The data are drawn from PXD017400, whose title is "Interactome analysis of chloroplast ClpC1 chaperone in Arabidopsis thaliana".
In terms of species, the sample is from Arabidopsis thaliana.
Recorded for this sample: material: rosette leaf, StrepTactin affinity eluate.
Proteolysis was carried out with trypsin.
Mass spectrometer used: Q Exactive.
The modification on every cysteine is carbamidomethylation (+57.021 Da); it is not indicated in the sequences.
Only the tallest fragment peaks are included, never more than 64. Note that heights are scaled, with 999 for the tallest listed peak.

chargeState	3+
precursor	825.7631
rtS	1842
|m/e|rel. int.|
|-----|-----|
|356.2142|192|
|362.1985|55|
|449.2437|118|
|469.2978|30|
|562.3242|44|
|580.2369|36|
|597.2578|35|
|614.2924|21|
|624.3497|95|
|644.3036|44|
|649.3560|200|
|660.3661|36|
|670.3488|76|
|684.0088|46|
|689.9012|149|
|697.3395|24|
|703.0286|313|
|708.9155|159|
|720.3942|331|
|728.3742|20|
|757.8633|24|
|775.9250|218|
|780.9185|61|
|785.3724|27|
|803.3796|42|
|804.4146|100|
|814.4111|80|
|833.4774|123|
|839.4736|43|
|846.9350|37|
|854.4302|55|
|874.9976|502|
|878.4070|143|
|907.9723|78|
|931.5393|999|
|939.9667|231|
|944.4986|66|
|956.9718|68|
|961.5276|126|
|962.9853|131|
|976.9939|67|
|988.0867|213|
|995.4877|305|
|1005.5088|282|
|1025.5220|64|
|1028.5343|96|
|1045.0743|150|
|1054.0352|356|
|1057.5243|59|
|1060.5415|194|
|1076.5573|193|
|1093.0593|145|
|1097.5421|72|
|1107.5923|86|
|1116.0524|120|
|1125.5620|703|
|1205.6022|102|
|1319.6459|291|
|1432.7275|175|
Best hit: LLEIQGNM(ox)KLNEDQLASLSSQK
Certainty: 99%
Lower-ranked matches: none close
Formula: C104H179N29O38S
Monoisotopic mass: 2474.2687 Da
Precursor error: -0.5 ppm
Intensity explained: 40%
Cleavages seen: 16 of 21
Order not fixed by the main ion series: L1-E3, G6-N7, S20-K22
Peak assignments:
- b3, 356.2142
- y3, 362.1985
- y4, 449.2437
- b4, 469.2978
- y5, 562.3242
- y6, 649.3560
- y7, 720.3942
- y14 2+, 780.9185
- y8, 833.4774
- y15 2+, 854.4302
- y17-CH4SO 2+, 907.9723
- y17 2+, 939.9667
- y9-NH3, 944.4986
- y9, 961.5276
- y18-NH3 2+, 995.4877
- b18-NH3 2+, 1005.5088
- y19-CH4SO 2+, 1028.5343
- b19 2+, 1057.5243
- y19 2+, 1060.5415
- y10, 1076.5573
- y20-H2O 2+, 1116.0524
- y11, 1205.6022
- y12, 1319.6459
- y13, 1432.7275